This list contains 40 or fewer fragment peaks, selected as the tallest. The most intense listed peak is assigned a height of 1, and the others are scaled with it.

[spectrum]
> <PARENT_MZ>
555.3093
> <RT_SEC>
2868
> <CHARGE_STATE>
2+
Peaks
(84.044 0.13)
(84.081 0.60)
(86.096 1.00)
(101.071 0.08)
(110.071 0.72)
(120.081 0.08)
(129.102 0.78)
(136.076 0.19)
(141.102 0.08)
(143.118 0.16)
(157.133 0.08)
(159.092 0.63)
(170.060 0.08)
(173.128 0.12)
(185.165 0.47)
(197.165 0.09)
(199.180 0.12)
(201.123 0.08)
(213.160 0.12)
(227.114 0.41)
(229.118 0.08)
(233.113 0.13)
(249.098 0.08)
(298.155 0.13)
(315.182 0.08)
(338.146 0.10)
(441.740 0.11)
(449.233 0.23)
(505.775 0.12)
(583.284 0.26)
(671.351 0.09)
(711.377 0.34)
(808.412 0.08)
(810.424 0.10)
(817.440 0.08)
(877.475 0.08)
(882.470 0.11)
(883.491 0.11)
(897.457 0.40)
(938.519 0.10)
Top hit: VLWKDIQHA
Match probability: 99%
Not ruled out: n/a
Elemental formula: C52H80N14O13; Monoisotopic mass: 1108.6029 Da; Error: +1.0 ppm; Backbone bonds with an ion: 5 of 8; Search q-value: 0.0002; Order taken from the database: D5-Q7, H8-A9
Ion assignments:
227.114,y2
583.284,y5
711.377,y6
897.457,y7
449.233,y7^2
505.775,y8^2
213.160,b2
338.146,y3-17
185.165,a2
201.123,internal DI-28
229.118,internal DI
315.182,internal WK
84.044,Q-17 immonium
84.081,K-17 immonium
86.096,L/I immonium
101.071,Q immonium
110.071,H immonium
159.092,W immonium

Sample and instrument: Derived from Homo sapiens. Recorded for this sample: run type: fraction series; strain: SK-N-MC expressing HLA-A*02:01; material: cells; health: Ewing sarcoma; treatment: interferon gamma; dose: 100 IU/mL; time: 24 h; extract: HLA class I peptides (bb7.2 immunoprecipitation); fraction: 9. The analysis was done without digesting the sample with a protease. Data were collected with HCD fragmentation on Orbitrap Fusion.